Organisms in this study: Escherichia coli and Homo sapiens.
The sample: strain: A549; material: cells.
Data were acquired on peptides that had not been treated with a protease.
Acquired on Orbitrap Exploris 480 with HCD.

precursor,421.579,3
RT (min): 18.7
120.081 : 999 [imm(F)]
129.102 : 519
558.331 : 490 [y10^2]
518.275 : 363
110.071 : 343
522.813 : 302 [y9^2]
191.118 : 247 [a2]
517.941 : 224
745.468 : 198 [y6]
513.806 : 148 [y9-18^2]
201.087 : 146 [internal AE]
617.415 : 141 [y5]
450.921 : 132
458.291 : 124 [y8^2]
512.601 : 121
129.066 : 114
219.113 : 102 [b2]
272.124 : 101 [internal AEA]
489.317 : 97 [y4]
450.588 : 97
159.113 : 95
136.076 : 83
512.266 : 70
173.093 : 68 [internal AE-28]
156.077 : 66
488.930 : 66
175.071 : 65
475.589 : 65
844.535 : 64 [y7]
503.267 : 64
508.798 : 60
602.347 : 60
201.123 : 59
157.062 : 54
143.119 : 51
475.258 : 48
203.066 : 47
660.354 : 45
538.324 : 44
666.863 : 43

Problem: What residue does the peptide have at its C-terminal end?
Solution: That is valine (V).

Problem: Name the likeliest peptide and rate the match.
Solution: FAEAVQKSRKV
Assignment confidence: firm
Alternative assignments: n/a

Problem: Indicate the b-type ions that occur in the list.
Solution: b2.

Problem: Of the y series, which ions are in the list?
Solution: y4, y5, y6, y7, y8, y9 and y10.

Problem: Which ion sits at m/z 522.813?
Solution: The signal at m/z 522.813 corresponds to y9^2, namely the last 9 residues (EAVQKSRKV), charge 2+.